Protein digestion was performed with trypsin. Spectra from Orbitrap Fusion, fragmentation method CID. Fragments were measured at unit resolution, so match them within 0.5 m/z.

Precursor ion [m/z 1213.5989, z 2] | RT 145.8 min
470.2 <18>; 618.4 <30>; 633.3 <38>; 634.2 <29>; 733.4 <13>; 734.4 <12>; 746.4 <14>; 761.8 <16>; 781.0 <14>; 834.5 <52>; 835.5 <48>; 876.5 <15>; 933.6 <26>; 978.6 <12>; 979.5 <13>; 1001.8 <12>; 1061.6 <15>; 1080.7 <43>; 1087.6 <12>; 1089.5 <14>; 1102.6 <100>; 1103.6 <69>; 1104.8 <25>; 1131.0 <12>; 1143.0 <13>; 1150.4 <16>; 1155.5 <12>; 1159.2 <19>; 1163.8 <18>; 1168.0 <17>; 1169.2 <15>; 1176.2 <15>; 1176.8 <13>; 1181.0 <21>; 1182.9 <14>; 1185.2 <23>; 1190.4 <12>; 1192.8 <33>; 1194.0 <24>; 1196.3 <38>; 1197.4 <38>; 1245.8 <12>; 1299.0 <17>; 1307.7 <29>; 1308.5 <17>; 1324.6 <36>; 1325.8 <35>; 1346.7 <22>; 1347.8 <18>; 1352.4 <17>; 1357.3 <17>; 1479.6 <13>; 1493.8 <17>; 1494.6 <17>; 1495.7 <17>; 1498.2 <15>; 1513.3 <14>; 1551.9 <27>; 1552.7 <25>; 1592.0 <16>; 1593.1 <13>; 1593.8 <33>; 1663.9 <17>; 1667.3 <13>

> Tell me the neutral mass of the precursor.
2425.183 Da, from (m/z − 1.00728) × 2.

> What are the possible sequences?
[+42.0106]-ADQLYLENIDEFVTDQNK[+229.1629], 99%

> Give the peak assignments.
1102.6 b9
1103.6 b9 M+1
834.5 y5
1080.7 y7
633.3 b5
1324.6 y9
1325.8 y9 M+1
618.4 y3
1307.7 y9-NH3
1551.9 y11
933.6 y6
1346.7 b11
1347.8 b11 M+1
470.2 b4
1493.8 b12
1663.9 y12-NH3
1308.5 y9-NH3 M+1
1494.6 b12 M+1
746.4 b6
733.4 y4

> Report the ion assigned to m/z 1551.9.
Assignment for m/z 1551.9: y11, i.e. the last 11 residues (NIDEFVTDQNK), charge 1+.

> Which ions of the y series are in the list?
y3, y4, y5, y6, y7, y9 and y11.